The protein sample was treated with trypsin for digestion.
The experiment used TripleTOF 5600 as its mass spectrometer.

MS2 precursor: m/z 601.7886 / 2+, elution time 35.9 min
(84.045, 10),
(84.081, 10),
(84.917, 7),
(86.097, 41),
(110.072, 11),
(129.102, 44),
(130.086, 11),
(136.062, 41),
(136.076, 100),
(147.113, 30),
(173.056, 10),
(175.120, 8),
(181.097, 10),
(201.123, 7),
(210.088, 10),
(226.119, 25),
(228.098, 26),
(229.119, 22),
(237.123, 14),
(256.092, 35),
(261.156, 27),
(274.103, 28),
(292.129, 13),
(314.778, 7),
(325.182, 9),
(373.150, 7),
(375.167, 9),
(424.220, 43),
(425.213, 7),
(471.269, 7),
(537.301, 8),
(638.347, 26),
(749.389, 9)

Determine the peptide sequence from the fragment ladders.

Neutral mass 1201.563 Da (precursor m/z 601.7886, 2+).

y ladder, starting at 19.018 for water plus a proton, read from the C-terminus:
y1 147.113: +128.095 = K
y2 261.156: +114.043 = N
y3 424.220: +163.064 = Y
y4 537.301: +113.081 = L/I
y5 638.347: +101.046 = T
MH+ exceeds the last y ion by 564.22, corresponding to an open gap

b fragments, read from the N-terminus, starting with one proton (1.007):
b2 173.056: +172.049 = a gap that may be D + G (this step gives no order)
b3 274.103: +101.047 = T

Between the cleavages of b 274.103 and y 638.347, by the precursor mass: 291.13 = a gap that may be Q + Y (this step gives no order)

Combined: [172.049]T[291.13]TLYNK. These steps give only the mass of each gap. Any L could be I.

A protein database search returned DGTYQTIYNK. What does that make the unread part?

DG weighs 172.048, for the gap of 172.049.
YQ weighs 291.122, for the gap of 291.13.
Calculated mass 1201.562 Da; observed 1201.563 Da.

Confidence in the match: 99%
Labelled peaks: imm(Q-NH3) = 84.045, imm(K-NH3) = 84.081, imm(L/I) = 86.097, y1-H2O = 129.102, y1-NH3 = 130.086, imm(Y) = 136.076, y1 = 147.113, b2 = 173.056, b3-H2O = 256.092, y2 = 261.156, b3 = 274.103, internal YQ = 292.129, y3 = 424.220, y4 = 537.301, y5 = 638.347, y6-NH3 = 749.389